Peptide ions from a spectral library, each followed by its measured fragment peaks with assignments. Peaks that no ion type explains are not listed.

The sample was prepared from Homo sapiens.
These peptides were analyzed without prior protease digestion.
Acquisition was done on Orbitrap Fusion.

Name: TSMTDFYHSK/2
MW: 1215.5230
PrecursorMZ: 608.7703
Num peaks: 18
104.053 46 Imm-M
110.071 31 Imm-H
120.081 16 Imm-F
129.102 57 y1-H2O+
130.086 8 y1-NH3+
136.076 26 Imm-Y
147.113 10 y1+
161.093 55 a2+
171.076 12 b2-H2O+
189.087 37 b2+
225.098 16 HS internal
301.131 10 YH internal
371.205 51 y3+
534.270 14 y4+
681.338 47 y5+
796.365 38 y6+
897.408 100 y7+
1028.449 39 y8+
Probability correct: 0.99

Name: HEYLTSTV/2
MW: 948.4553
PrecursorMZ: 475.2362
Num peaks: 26
110.072 57 Imm-H
118.086 28 y1+
136.076 5 Imm-Y
161.092 5 TS-CO internal
171.077 6 TS-H2O internal
189.087 7 TS internal
201.124 13 y2-H2O+
219.134 31 y2+
239.115 26 a2+
249.099 22 b2-H2O+
249.160 3 YL-CO internal
265.118 5 EY-CO internal
267.109 100 b2+
277.155 3 YL internal
293.114 7 EY internal
313.651 2 b5-H2O++
412.163 65 b3-H2O+
430.173 91 b3+
515.262 16 a4+
525.247 3 b4-H2O+
543.257 54 b4+
626.295 33 b5-H2O+
644.305 12 b5+
713.327 16 b6-H2O+
731.332 7 b6+
814.376 4 b7-H2O+
Probability correct: 0.99

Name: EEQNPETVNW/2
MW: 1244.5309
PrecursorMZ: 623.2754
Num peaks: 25
159.092 89 Imm-W
205.098 87 y1+
231.098 20 a2+
241.083 44 b2-H2O+
259.093 13 b2+
302.114 100 y2-NH3+
310.141 86 PET-H2O internal
319.141 66 y2+
323.136 12 NPE-H2O internal
328.151 64 PET internal
341.146 15 NPE internal
369.141 46 b3-H2O+
387.152 21 b3+
401.185 15 y3-NH3+
427.220 15 PETV internal
483.185 32 b4-H2O+
484.169 11 b4-NH3+
501.195 30 b4+
541.263 25 PETVN internal
728.325 23 y6-NH3+
745.355 12 y6+
810.328 20 b7-H2O+
811.311 12 b7-NH3+
828.337 12 b7+
909.403 11 b8-H2O+
Probability correct: 0.99

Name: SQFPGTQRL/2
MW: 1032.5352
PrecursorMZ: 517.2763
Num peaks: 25
120.081 6 Imm-F
155.082 1 PG internal
188.103 2 a2+
198.088 1 b2-H2O+
199.072 4 b2-NH3+
216.098 39 b2+
288.203 1 y2+
327.189 3 y6-H2O++
336.196 12 y6++
346.140 1 b3-NH3+
363.167 3 b3+
384.189 1 PGTQ internal
399.236 1 y3-NH3+
409.731 2 y7++
416.262 2 y3+
540.289 3 PGTQR internal
556.320 2 y5-H2O+
574.332 17 y5+
653.376 2 y6-H2O+
654.359 11 y6-NH3+
671.385 100 y6+
800.443 2 y7-H2O+
801.428 4 y7-NH3+
818.453 44 y7+
929.486 3 y8-NH3+
Probability correct: 0.99